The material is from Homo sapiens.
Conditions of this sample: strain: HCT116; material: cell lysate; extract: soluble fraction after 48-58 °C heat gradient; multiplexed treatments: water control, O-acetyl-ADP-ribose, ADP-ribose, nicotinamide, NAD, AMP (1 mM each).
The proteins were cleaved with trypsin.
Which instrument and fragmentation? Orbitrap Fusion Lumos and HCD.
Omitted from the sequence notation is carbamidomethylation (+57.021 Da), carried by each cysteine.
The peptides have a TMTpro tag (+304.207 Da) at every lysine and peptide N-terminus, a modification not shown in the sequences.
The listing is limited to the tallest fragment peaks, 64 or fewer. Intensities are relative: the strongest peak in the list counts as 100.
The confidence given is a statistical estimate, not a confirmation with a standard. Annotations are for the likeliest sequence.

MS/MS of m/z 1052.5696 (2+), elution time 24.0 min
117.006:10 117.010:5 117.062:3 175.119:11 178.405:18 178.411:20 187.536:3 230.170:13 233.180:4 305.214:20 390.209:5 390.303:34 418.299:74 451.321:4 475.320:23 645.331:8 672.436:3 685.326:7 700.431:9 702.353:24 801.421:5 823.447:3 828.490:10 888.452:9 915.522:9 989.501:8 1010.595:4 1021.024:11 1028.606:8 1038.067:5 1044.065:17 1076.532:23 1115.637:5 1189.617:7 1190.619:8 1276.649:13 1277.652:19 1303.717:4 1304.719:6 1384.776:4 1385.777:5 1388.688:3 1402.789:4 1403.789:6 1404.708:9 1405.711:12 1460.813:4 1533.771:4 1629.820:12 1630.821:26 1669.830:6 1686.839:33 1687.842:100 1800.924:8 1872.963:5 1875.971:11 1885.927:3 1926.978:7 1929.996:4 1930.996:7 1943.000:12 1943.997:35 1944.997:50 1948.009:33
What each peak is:
ion	m/z
y1	175.119
y3	390.209
y6	645.331
y7	702.353
y8	801.421
y9	888.452
y10	989.501
y11	1076.532
y12	1189.617
y13	1276.649
y14	1404.708
y16	1629.820
y17	1686.839
b1	418.299
b2	475.320
b4	700.431
b5	828.490
b6	915.522
b7	1028.606
b8	1115.637
b10	1303.717
b11	1402.789
y7-NH3	685.326
b7-H2O	1010.595
b11-H2O	1384.776
a1	390.303
a4	672.436
p-NH3++	1044.065
tag ion	305.214
y12 isotope	1190.619
y13 isotope	1277.652
b10 isotope	1304.719
b11-H2O isotope	1385.777
y14 isotope	1405.711
Sequence: IGPQQSISTSVGPSASQR - 0.99
Calculated monoisotopic mass: 2103.1245 Da | Error: +0.1 ppm | Cleavages seen: 13 of 17 | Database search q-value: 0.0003 | Protein: Ras-related protein Rab-2B (RAB2B, Q8WUD1) | Residues: 187-204 | Organism: Homo sapiens | Observed mass: 2103.125 Da | Residues the ladder does not order: P3-Q4, P13-A15, S16-Q17